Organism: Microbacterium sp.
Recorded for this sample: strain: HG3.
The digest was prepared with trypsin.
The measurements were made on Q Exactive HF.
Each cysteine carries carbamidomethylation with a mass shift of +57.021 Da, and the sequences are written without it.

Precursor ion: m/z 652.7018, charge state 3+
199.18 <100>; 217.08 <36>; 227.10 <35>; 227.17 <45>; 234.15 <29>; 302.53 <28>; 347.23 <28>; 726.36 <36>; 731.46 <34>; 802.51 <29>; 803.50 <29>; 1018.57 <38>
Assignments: 234.15 [y2] | 347.23 [y3] | 731.46 [y7] | 802.51 [y8] | 1018.57 [y10] | 227.17 [b2] | 726.36 [b7] | 199.18 [a2] | 217.08 [int(SE)] | 227.10 [int(PE)]
Candidate sequences:
1. LLASDPELVSEATALVLSK [highly likely, 90%]
PTMs: none; Calculated monoisotopic mass: 1955.0827 Da; Error: +0.5 ppm; Bonds covered: 7 of 18; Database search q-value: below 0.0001; Neutral mass: 1955.084 Da; Residues the ladder does not order: A3-E7, L8-V9, S10-E11, T13-V16, S18-K19